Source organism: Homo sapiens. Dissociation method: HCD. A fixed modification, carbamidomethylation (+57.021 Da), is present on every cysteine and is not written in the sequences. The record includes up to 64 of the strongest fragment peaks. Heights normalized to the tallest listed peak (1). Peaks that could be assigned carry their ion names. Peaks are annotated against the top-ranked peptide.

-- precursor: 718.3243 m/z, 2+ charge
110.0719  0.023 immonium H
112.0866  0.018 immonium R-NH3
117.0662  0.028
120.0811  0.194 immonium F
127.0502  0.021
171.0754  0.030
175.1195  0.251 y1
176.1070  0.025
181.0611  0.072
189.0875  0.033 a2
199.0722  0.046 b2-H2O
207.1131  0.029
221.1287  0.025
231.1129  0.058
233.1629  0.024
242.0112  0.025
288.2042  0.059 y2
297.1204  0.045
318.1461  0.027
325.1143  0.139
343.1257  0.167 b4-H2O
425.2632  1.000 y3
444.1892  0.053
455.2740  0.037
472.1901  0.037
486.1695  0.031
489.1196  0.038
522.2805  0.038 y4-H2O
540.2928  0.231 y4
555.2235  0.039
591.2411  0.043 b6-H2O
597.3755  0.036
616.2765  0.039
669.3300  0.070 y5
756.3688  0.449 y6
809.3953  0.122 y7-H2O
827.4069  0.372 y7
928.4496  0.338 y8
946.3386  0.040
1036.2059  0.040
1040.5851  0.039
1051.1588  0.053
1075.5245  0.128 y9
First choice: ESGSFTASEN(deam)HLR
Match confidence: secure, 99%
Next best: nothing close
Mods: deamidation on N10
Share of listed intensity explained: 78%
Taxon: Homo sapiens
Precursor neutral mass: 1434.634 Da